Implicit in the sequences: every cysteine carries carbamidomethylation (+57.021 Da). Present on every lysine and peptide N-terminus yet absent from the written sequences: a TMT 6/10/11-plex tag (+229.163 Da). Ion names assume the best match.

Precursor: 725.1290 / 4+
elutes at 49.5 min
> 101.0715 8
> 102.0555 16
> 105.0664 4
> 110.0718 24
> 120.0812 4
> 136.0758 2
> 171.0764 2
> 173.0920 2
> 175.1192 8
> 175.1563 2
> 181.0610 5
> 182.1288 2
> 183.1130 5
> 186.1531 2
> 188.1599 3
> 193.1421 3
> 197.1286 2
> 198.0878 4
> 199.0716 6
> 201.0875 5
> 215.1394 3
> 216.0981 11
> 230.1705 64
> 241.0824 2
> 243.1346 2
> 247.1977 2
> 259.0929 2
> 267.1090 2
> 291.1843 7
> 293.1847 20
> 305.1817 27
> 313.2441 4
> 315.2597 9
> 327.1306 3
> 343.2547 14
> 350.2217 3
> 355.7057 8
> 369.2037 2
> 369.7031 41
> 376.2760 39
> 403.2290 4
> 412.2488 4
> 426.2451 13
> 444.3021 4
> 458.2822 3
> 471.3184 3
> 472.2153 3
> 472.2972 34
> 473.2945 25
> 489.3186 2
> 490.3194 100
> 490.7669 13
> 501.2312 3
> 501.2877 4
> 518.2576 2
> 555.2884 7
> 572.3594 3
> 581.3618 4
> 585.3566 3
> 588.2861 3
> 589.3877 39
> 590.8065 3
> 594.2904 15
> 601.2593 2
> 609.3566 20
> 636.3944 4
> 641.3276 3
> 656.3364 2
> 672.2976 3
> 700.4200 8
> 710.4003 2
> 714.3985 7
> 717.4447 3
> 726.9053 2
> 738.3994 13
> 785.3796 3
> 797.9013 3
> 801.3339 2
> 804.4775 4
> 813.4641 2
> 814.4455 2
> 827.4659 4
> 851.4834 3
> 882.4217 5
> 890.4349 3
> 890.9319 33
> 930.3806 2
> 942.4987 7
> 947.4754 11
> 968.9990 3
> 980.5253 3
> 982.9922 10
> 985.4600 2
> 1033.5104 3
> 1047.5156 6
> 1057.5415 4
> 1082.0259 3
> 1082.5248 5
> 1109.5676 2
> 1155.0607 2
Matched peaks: y1 376.2760 | y2 490.3194 | y3 589.3877 | y4 717.4447 | y5 804.4775 | b1 343.2547 | b2 472.2972 | b3 609.3566 | b3++ 305.1817 | b4 738.3994 | b4++ 369.7031 | b5 851.4834 | b5++ 426.2451 | b6 980.5253 | b6++ 490.7669 | b7 1109.5676 | b7++ 555.2884 | b8++ 590.8065 | b11++ 797.9013 | b13++ 890.9319 | b13+++ 594.2904 | b14++ 947.4754 | b15++ 982.9922 | b16++ 1047.5156 | b18++ 1155.0607 | y2-NH3 473.2945 | y3-NH3 572.3594 | y4-NH3 700.4200 | b13-NH3++ 882.4217 | b17-H2O++ 1082.0259 | b17-NH3++ 1082.5248 | a1 315.2597 | a2 444.3021 | a3 581.3618 | a4 710.4003 | int. EA-CO 173.0920 | int. SQ-H2O 198.0878 | int. EA 201.0875 | int. EL-CO 215.1394 | int. SQ 216.0981 | int. EE-H2O 241.0824 | int. EL 243.1346 | int. EE 259.0929 | int. Q[Deamidated]H 267.1090 | int. ERAD 472.2153 | imm Q 101.0715 | imm E 102.0555 | imm H 110.0718 | tag ion 230.1705
Match: IQ[Deamidated]HELEEAEERADIAESQVNK
Assignment confidence: 50%
Alternatives: LQ[Deamidated]HELEEAEERADIAESQVNK [50%]
Mass alone cannot separate the I and L versions.

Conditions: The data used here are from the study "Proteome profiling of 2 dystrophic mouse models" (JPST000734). Species sampled: Mus musculus. The sample: strain: C57BL/6 background; material: tibialis anterior muscle; health: mixed: healthy and Duchenne muscular dystrophy models; time: 16 weeks of age; multiplexed genotypes: wild type, mdx, mdx52 (3 mice each); fraction: IEF fraction 31. The proteins had been digested by trypsin. Recorded with HCD fragmentation (instrument: Q Exactive).